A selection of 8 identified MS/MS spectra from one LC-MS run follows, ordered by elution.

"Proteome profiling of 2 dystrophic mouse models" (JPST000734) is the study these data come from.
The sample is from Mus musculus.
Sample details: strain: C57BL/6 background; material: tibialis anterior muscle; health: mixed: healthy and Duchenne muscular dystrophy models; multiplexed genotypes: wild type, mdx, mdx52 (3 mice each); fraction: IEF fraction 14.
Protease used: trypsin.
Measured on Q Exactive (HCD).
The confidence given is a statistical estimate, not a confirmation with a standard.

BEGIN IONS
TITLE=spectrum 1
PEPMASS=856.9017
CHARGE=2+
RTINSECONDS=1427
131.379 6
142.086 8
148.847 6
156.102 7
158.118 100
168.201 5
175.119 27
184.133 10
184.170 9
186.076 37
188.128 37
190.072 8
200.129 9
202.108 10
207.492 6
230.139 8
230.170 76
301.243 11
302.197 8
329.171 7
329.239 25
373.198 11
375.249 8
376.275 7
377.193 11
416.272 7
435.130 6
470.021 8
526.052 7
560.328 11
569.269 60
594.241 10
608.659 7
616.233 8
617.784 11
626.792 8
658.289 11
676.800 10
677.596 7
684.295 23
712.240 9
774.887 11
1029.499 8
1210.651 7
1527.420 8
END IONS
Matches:
* (tmt)-VSGSPEQDDYSSGR	90%
Mods: a TMT 6/10/11-plex tag on the N-terminus; Error: +2.1 ppm; Bonds covered: 6 of 13
Fragment annotation: 175.119 [y1], 230.170 [cleaved tag], 301.243 [a1], 329.239 [b1], 416.272 [b2], 560.328 [b4], 569.269 [y5], 684.295 [y6], 1029.499 [b8]

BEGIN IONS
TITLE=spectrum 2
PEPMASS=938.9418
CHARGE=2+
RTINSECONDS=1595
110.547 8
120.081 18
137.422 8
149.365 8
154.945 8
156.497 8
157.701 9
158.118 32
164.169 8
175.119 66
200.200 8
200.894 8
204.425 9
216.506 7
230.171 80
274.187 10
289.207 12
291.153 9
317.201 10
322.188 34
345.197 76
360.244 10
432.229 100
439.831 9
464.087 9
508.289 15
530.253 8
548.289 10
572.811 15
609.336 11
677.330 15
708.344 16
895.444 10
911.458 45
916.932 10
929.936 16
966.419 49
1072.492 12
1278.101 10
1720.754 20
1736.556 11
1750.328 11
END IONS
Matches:
* (tmt)-SDGSTSSDTTSNSFVR	90%
Mods: a TMT 6/10/11-plex tag on the N-terminus; Error: +2.2 ppm; Bonds covered: 7 of 15
Fragment annotation: 120.081 [imm F], 175.119 [y1], 230.171 [cleaved tag], 274.187 [y2], 289.207 [a1], 317.201 [b1], 432.229 [b2], 508.289 [y4], 677.330 [b5], 911.458 [y8], 929.936 [parent-H2O²⁺], 966.419 [b8]

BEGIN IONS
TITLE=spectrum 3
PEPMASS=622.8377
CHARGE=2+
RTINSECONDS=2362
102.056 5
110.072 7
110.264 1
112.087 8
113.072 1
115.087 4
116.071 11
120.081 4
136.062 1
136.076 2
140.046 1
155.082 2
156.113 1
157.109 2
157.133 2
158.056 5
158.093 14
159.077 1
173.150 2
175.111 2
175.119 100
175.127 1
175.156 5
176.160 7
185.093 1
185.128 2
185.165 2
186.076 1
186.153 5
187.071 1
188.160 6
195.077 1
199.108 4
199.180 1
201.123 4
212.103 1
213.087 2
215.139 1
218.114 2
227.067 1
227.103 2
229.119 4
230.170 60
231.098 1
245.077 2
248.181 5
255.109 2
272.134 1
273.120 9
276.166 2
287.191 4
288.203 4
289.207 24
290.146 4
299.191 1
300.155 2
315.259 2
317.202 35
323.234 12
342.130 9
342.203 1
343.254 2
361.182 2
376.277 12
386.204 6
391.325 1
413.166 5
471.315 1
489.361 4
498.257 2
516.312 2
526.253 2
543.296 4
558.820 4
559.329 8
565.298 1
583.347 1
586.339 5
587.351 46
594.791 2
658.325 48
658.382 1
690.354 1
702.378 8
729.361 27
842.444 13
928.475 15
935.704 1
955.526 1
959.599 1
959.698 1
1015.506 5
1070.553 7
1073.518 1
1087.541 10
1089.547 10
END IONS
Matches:
* (tmt)-SPEDALLDR	99%
Mods: a TMT 6/10/11-plex tag on the N-terminus; Error: -0.2 ppm; Bonds covered: 7 of 8
Fragment annotation: 102.056 [imm E], 112.087 [imm R-NH3], 157.109 [y1-H2O], 157.133 [internal AL-CO], 158.093 [y1-NH3], 159.077 [internal DA-CO], 175.119 [y1], 185.128 [internal AL], 187.071 [internal DA], 199.108 [internal PE-CO], 201.123 [internal LD-CO], 227.067 [internal ED-H2O], 227.103 [internal PE], 229.119 [internal LD], 230.170 [cleaved tag], 245.077 [internal ED], 272.134 [y2-H2O], 273.120 [y2-NH3], 289.207 [a1], 290.146 [y2], 300.155 [internal DAL], 317.202 [b1], 342.130 [internal PED], 342.203 [internal LLD], 386.204 [y3-NH3], 413.166 [internal PEDA], 516.312 [y4], 526.253 [internal PEDAL], 543.296 [b3], 587.351 [y5], 658.325 [b4], 702.378 [y6], 729.361 [b5], 842.444 [b6], 928.475 [y8], 955.526 [b7], 1070.553 [b8]

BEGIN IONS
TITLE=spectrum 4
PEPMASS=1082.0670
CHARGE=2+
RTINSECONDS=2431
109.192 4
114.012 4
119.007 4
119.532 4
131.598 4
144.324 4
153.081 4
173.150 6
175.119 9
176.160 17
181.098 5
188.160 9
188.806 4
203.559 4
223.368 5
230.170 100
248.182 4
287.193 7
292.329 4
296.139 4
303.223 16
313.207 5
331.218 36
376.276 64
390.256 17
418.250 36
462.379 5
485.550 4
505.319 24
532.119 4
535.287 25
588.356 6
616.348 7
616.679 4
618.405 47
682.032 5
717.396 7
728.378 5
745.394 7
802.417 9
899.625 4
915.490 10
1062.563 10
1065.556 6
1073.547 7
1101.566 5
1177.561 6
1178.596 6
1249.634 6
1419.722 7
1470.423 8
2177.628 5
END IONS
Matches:
* (tmt)-TSPTEGLADNTNDLEK(tmt)	99%
Mods: a TMT 6/10/11-plex tag on the N-terminus and a TMT 6/10/11-plex tag on K16; Error: +4.0 ppm; Bonds covered: 10 of 15
Fragment annotation: 230.170 [cleaved tag], 303.223 [a1], 331.218 [b1], 376.276 [y1], 390.256 [a2], 418.250 [b2], 505.319 [y2], 588.356 [a4], 616.348 [b4], 618.405 [y3], 717.396 [a5], 745.394 [b5], 802.417 [b6], 915.490 [b7], 1062.563 [y7], 1073.547 [parent-NH3²⁺], 1101.566 [b9]

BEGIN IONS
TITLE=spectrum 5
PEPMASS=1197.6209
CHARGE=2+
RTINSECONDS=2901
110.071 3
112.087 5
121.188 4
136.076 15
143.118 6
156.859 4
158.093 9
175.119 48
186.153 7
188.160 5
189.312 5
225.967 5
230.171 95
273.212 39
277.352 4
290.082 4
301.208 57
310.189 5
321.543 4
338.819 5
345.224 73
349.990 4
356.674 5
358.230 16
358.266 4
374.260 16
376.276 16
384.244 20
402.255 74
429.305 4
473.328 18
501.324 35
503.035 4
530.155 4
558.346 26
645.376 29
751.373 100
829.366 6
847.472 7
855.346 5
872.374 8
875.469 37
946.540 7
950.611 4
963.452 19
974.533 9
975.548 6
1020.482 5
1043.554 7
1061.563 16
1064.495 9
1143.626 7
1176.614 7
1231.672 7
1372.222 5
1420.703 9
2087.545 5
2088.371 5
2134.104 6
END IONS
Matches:
* (tmt)-ATVGSTEVSVAVTPDGYADAVR	99%
Mods: a TMT 6/10/11-plex tag on the N-terminus; Error: -0.2 ppm; Bonds covered: 14 of 21
Fragment annotation: 112.087 [imm R-NH3], 136.076 [imm Y], 158.093 [y1-NH3], 175.119 [y1], 230.171 [cleaved tag], 273.212 [a1], 301.208 [b1], 345.224 [y3], 374.260 [a2], 384.244 [b2-H2O], 402.255 [b2], 473.328 [a3], 501.324 [b3], 558.346 [b4], 645.376 [b5], 751.373 [y7], 847.472 [a7], 875.469 [b7], 946.540 [a8], 963.452 [y9], 974.533 [b8], 1043.554 [b9-H2O], 1061.563 [b9], 1064.495 [y10], 1231.672 [b11], 1420.703 [y14]

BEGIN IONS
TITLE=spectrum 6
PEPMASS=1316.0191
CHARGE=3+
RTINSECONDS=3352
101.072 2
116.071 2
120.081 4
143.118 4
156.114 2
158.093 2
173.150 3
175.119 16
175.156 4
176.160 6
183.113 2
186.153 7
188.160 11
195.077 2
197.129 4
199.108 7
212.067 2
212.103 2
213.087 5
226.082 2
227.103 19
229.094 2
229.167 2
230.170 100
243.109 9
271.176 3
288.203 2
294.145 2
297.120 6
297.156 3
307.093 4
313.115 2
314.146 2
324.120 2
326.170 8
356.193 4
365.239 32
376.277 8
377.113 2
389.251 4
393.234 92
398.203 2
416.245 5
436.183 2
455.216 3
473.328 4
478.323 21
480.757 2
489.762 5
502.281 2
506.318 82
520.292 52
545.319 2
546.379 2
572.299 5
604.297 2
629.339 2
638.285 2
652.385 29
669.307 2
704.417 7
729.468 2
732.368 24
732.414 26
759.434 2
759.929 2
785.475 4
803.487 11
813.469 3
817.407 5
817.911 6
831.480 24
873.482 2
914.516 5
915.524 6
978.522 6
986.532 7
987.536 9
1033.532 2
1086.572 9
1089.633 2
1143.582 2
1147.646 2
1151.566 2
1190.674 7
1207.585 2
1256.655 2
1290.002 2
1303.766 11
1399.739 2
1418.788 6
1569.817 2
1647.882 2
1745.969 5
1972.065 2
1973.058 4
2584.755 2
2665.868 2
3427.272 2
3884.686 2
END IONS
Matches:
* (tmt)-YLPEVM(ox)GDGLANQINNPEVEVDITK(tmt)PDMTIR	99%
Mods: a TMT 6/10/11-plex tag on the N-terminus, oxidation on M6 and a TMT 6/10/11-plex tag on K25; Error: +2.2 ppm; Bonds covered: 18 of 30
Fragment annotation: 101.072 [imm Q], 158.093 [y1-NH3], 175.119 [y1], 199.108 [internal PE-CO], 212.103 [internal NP], 213.087 [internal PD], 227.103 [internal PE], 229.094 [internal NN], 230.170 [cleaved tag], 243.109 [internal NQ], 271.176 [y2-NH3], 288.203 [y2], 314.146 [internal ANQ], 326.170 [internal PEV], 356.193 [internal NQI], 365.239 [a1], 377.113 [internal M(ox)GDG], 389.251 [y3], 393.234 [b1], 455.216 [internal PEVE], 478.323 [a2], 502.281 [y4-H2O], 506.318 [b2], 520.292 [y4], 545.319 [y7²⁺], 652.385 [y9²⁺], 669.307 [internal PEVEVD], 704.417 [a4], 732.368 [y6], 732.414 [b4], 759.434 [y11²⁺], 803.487 [a5], 813.469 [b5-H2O], 831.480 [b5], 873.482 [y13²⁺], 914.516 [b6-CH4SO], 978.522 [b6], 986.532 [y15²⁺], 1086.572 [b8-CH4SO], 1089.633 [y7], 1143.582 [b9-CH4SO], 1190.674 [y8], 1207.585 [b9], 1303.766 [y9], 1418.788 [y10], 1569.817 [b13-CH4SO], 1745.969 [y13], 1972.065 [y15], 1973.058 [y15 iso1]

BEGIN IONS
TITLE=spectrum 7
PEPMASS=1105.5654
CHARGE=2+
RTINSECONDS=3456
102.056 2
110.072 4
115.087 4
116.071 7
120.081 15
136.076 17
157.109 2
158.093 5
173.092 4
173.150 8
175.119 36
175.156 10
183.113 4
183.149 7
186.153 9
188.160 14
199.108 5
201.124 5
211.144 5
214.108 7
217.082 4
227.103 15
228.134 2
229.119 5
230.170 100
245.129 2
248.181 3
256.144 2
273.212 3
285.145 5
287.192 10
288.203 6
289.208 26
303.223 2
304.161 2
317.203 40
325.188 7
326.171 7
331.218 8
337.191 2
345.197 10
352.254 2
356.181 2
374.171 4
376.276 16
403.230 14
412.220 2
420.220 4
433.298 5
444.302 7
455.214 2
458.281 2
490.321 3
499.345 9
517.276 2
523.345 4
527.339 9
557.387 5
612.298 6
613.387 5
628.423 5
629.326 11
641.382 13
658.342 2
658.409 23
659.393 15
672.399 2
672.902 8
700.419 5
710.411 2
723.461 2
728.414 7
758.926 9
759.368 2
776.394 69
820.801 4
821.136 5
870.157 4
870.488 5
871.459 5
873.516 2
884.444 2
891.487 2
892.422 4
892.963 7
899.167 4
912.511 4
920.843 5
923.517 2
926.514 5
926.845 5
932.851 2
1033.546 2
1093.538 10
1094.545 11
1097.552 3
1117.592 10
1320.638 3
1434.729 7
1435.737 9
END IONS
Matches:
* (tmt)-SPLNSYSDLIDFPEVER	99%
Mods: a TMT 6/10/11-plex tag on the N-terminus; Error: +2.6 ppm; Bonds covered: 10 of 16
Fragment annotation: 102.056 [imm E], 120.081 [imm F], 136.076 [imm Y], 157.109 [y1-H2O], 158.093 [y1-NH3], 175.119 [y1], 230.170 [cleaved tag], 289.208 [a1], 304.161 [y2], 317.203 [b1], 325.188 [internal PLN], 326.171 [internal PEV], 374.171 [internal FPE], 403.230 [y3], 412.220 [internal PLNS], 455.214 [internal PEVE], 499.345 [a3], 527.339 [b3], 612.298 [y5-NH3], 613.387 [a4], 629.326 [y5], 641.382 [b4], 700.419 [a5], 710.411 [b5-H2O], 728.414 [b5], 759.368 [y6-NH3], 776.394 [y6], 1093.538 [b8], 1094.545 [b8 iso1], 1117.592 [y9], 1434.729 [b11], 1435.737 [b11 iso1]

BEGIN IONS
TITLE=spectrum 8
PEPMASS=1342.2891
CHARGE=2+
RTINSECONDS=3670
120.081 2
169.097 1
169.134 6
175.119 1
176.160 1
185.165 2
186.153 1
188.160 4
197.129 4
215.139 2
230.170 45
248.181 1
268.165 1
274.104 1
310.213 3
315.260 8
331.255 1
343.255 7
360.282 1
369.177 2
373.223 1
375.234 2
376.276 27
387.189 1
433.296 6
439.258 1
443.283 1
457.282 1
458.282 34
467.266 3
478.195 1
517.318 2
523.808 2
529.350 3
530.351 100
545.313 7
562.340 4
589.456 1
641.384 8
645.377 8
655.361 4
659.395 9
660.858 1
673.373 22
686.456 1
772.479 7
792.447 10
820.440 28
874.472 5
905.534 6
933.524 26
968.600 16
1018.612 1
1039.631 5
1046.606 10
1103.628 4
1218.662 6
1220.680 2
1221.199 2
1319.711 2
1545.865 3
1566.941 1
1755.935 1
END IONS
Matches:
* (tmt)-IDSQFLIGDTLLVAPVLEPGK(tmt)	99%
Mods: a TMT 6/10/11-plex tag on the N-terminus and a TMT 6/10/11-plex tag on K21; Error: +0.9 ppm; Bonds covered: 18 of 20
Fragment annotation: 120.081 [imm F], 169.097 [internal AP], 169.134 [internal PV-CO], 197.129 [internal PV], 215.139 [internal TL], 230.170 [cleaved tag], 268.165 [internal VAP], 274.104 [internal GDT], 310.213 [internal PVL], 315.260 [a1], 343.255 [b1], 376.276 [y1], 387.189 [internal IGDT], 433.296 [y2], 439.258 [internal PVLE], 458.282 [b2], 478.195 [internal DSQF], 517.318 [a3], 530.351 [y3], 545.313 [b3], 641.384 [y4-H2O], 645.377 [a4], 655.361 [b4-H2O], 659.395 [y4], 673.373 [b4], 772.479 [y5], 792.447 [a5], 820.440 [b5], 905.534 [a6], 933.524 [b6], 968.600 [y7], 1018.612 [a7], 1039.631 [y8], 1046.606 [b7], 1103.628 [b8], 1218.662 [b9], 1319.711 [b10], 1545.865 [b12]